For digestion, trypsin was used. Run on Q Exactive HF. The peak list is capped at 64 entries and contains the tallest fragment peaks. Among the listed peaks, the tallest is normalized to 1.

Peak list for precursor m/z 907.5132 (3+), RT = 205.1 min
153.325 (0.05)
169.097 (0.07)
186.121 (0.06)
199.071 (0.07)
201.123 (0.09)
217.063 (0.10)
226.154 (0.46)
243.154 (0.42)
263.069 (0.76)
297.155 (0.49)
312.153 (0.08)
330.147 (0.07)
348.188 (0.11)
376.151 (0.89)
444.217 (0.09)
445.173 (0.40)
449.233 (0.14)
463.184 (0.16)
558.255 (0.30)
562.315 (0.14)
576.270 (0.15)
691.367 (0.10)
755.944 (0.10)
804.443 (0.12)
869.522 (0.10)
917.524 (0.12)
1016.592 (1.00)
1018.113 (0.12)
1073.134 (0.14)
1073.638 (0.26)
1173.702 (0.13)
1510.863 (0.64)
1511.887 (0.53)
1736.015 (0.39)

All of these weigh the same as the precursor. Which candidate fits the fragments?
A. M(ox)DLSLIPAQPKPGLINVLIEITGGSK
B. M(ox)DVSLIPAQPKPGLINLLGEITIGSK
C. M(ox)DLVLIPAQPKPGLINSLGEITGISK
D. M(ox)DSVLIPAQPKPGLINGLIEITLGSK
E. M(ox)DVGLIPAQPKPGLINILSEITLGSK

A = M(ox)DLSLIPAQPKPGLINVLIEITGGSK.

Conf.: 0.99
Peak assignments: [(169.097, "internal PA"), (199.071, "b2-CH4SO"), (201.123, "internal LS"), (226.154, "internal PK"), (263.069, "b2"), (297.155, "internal PAQ"), (312.153, "b3-CH4SO"), (348.188, "y4"), (376.151, "b3"), (445.173, "b4-H2O"), (449.233, "y5"), (463.184, "b4"), (558.255, "b5-H2O"), (562.315, "y6"), (576.270, "b5"), (691.367, "y7"), (755.944, "y15^2"), (804.443, "y8"), (917.524, "y9"), (1016.592, "y10"), (1073.134, "y21^2"), (1073.638, "y21^2 iso1"), (1510.863, "y15"), (1736.015, "y17")]